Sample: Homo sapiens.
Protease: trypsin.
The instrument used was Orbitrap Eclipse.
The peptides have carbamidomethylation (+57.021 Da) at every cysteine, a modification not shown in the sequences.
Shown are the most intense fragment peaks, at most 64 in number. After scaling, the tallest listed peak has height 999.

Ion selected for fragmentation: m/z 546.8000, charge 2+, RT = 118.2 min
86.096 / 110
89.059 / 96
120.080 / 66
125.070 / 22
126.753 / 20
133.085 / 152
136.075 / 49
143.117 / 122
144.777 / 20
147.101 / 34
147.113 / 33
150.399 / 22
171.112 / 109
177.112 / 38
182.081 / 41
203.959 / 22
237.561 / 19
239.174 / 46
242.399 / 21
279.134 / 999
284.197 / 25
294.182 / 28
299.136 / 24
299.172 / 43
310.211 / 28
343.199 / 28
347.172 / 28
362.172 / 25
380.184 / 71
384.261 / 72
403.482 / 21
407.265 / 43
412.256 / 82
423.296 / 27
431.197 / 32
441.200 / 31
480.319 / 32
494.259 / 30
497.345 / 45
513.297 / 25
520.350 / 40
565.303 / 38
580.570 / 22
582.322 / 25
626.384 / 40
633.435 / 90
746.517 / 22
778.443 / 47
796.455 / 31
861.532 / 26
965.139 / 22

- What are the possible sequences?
  GLLGALTSTPY, high

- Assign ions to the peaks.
  86.096 = L/I immonium, 136.075 = Y immonium, 143.117 = a2, 171.112 = b2, 182.081 = y1, 279.134 = y2, 284.197 = b3, 343.199 = internal GALT, 362.172 = y3-H2O, 380.184 = y3, 384.261 = a5, 412.256 = b5, 626.384 = b7, 796.455 = b9-H2O

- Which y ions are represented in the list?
  y1, y2 and y3.